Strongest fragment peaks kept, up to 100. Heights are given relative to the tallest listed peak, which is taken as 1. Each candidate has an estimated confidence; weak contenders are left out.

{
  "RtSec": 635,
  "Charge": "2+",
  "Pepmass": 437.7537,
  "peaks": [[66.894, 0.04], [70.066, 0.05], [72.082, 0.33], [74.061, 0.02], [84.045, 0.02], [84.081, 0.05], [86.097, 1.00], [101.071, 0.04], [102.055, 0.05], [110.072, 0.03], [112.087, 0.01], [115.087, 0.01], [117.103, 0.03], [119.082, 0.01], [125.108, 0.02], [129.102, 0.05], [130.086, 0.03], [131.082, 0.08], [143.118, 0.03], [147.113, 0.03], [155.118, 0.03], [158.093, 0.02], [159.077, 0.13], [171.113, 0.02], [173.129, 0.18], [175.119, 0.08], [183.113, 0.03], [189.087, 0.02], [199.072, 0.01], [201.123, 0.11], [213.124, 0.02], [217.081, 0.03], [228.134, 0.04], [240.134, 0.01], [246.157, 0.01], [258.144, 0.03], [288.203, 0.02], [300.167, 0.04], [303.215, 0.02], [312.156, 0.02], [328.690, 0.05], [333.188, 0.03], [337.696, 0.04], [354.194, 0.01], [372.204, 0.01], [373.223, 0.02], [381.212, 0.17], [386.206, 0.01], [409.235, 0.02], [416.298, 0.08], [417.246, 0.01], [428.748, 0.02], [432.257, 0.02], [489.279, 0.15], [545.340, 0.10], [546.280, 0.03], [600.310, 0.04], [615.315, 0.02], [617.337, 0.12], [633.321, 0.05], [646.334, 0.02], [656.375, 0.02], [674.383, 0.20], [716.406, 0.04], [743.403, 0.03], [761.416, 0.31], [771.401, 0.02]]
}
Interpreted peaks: 147.113 = y1 +K; 303.215 = y2 +R; 416.298 = y3 +L; 545.340 = y4 +E; 674.383 = y5 +E; 337.696 = y5^2; 761.416 = y6 +S; 381.212 = y6^2; 201.123 = b2 +LS; 129.102 = y1-H2O; 130.086 = y1-NH3; 656.375 = y5-H2O; 328.690 = y5-H2O^2; 743.403 = y6-H2O; 372.204 = y6-H2O^2; 183.113 = b2-H2O; 312.156 = b3-H2O; 173.129 = a2; 428.748 = precursor-H2O^2; 189.087 = int(SE-CO); 199.072 = int(SE-H2O); 217.081 = int(SE); 84.045 = E-H2O immonium; 84.081 = K-NH3 immonium; 86.097 = L/I immonium; 102.055 = E immonium; 112.087 = R-NH3 immonium
What it could be:
1. LSEELRK [99%]
Mods: none | Calculated mass: 873.4920 Da | Explained intensity: 61% | Bonds covered: 6 of 6 | Species: Myxococcus xanthus

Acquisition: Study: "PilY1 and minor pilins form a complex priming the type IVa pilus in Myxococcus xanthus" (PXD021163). Organism: Myxococcus xanthus DK 1622. Recorded for this sample: strain: DK1622 derivative. Proteins were digested with trypsin. MS used: Q Exactive.